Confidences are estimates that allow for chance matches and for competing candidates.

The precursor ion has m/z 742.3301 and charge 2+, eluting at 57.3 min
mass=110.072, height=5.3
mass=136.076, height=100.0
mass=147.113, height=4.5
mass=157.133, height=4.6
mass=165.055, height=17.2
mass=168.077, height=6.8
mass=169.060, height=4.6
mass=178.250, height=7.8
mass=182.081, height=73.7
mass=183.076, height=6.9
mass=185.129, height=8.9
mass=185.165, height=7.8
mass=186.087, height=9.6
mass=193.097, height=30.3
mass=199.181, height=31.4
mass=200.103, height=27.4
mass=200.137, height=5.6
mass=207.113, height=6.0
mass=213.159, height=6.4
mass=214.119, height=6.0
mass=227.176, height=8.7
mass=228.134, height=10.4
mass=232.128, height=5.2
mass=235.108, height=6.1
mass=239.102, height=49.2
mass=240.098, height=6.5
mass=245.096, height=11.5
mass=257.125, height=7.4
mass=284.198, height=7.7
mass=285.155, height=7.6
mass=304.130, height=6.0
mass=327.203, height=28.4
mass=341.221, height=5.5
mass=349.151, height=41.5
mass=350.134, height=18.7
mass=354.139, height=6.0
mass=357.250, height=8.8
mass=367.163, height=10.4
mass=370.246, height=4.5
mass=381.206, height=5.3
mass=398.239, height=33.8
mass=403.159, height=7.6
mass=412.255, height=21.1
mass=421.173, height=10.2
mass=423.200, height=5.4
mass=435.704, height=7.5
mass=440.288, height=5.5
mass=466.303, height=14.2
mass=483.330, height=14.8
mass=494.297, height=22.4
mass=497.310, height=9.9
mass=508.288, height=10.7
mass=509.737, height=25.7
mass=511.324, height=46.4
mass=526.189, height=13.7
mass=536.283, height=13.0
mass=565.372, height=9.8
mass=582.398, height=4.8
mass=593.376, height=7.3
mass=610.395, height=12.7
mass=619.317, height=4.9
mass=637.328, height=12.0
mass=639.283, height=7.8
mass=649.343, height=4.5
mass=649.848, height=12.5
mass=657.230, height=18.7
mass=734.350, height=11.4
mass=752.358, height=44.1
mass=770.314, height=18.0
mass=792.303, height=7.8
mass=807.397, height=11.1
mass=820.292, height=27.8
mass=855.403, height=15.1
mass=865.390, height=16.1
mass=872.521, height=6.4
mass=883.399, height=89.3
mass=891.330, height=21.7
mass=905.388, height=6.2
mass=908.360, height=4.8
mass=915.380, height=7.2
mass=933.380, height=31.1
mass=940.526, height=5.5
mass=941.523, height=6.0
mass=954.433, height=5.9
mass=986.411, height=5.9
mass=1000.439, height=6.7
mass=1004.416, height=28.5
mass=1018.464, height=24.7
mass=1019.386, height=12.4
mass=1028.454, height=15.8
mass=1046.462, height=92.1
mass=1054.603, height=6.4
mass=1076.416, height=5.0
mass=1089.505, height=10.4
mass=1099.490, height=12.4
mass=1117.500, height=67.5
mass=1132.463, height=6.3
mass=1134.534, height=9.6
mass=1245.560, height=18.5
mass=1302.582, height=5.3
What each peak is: 182.081 y(1), 239.102 y(2), 367.163 y(3), 227.176 b(2), 284.198 b(3), 536.283 b(5), 637.328 b(6), 752.358 b(7), 883.399 b(8), 1046.462 b(9), 1117.500 b(10), 1245.560 b(11), 1302.582 b(12), 349.151 y(3)-18, 350.134 y(3)-17, 421.173 y(4)-17, 619.317 b(6)-18, 734.350 b(7)-18, 865.390 b(8)-18, 1028.454 b(9)-18, 1099.490 b(10)-18, 199.181 a(2), 508.288 a(5), 855.403 a(8), 1018.464 a(9), 1089.505 a(10), 186.087 internal QG, 200.103 internal AQ, 207.113 internal YA-28, 235.108 internal YA, 257.125 internal AQG, 354.139 internal DHT, 423.200 internal IGDH, 110.072 imm(H), 136.076 imm(Y)
Call: IIGDHTDMYAQGY - near certain, 99%
Monoisotopic mass: 1482.6449 Da | Explained intensity: 54% | Bond coverage: 10 of 12 | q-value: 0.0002

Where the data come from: Material from Moorella thermoacetica ATCC 39073 was analysed. Conditions of this sample: strain: ATCC 39073. Protein cleavage by trypsin. Acquisition: HCD on Orbitrap Fusion Lumos.